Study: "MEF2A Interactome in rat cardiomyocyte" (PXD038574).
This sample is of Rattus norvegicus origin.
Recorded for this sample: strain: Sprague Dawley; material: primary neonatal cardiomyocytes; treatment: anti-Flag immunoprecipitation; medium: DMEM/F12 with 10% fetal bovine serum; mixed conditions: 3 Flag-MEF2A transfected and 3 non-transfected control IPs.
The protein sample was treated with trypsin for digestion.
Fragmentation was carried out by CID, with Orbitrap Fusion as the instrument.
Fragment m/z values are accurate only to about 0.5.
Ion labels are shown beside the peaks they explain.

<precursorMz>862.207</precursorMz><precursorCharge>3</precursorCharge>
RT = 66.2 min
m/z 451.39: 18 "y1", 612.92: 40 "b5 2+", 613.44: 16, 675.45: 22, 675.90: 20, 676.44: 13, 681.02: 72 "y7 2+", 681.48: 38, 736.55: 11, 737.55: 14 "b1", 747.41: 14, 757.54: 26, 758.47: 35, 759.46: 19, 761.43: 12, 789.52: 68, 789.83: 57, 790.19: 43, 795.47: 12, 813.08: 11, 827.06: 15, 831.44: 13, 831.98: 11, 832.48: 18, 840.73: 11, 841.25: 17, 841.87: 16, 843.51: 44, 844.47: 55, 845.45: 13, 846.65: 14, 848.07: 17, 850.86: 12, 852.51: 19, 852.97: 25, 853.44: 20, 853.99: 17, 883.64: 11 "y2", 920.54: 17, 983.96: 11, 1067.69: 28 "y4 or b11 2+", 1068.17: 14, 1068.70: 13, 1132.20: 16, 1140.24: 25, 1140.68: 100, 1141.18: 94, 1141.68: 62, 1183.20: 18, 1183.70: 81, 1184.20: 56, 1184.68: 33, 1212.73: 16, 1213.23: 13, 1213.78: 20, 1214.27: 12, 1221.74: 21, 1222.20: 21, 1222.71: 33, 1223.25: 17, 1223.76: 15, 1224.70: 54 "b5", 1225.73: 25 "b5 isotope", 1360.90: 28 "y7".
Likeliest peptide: (itraq8)-K(itraq8)EETQPPVALK(itraq8)K(itraq8)
Probability correct: 90%
Modified residues: an iTRAQ 8-plex tag on the N-terminus, an iTRAQ 8-plex tag on K1, an iTRAQ 8-plex tag on K11 and an iTRAQ 8-plex tag on K12 | Calculated mass: 2583.6035 Da | Stretches of unproven order: E2-Q5, P6-L10